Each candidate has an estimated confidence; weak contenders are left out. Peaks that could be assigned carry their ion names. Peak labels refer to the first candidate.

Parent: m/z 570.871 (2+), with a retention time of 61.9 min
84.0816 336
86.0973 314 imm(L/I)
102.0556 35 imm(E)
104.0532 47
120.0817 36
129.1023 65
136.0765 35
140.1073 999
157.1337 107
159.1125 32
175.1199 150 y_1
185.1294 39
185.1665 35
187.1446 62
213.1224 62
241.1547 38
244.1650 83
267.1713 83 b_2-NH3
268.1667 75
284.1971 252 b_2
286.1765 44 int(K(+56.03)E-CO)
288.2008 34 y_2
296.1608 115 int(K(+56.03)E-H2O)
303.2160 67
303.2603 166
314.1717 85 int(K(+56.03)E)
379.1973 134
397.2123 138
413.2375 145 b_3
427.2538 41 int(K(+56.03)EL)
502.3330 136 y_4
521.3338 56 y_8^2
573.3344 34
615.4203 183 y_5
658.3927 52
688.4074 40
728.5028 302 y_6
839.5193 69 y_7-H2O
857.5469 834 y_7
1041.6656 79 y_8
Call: VK(+56.03)ELLTLIR
How sure: probable
Mods: propionylation on K2
Formula: C53H97N13O14
Monoisotopic mass: 1139.7278 Da
Matched intensity: 52%
Cleavages seen: 7 of 8
Taxon: Homo sapiens
Observed mass: 1139.727 Da
Order taken from the database: T6-L7

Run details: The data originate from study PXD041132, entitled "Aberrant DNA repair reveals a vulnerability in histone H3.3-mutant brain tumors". Biological source: Homo sapiens. Conditions of this sample: strain: U2OS; material: cells (histone gel bands from total extract). Cleavage enzyme: trypsin. Instrument: Q Exactive HF (fragmentation by HCD).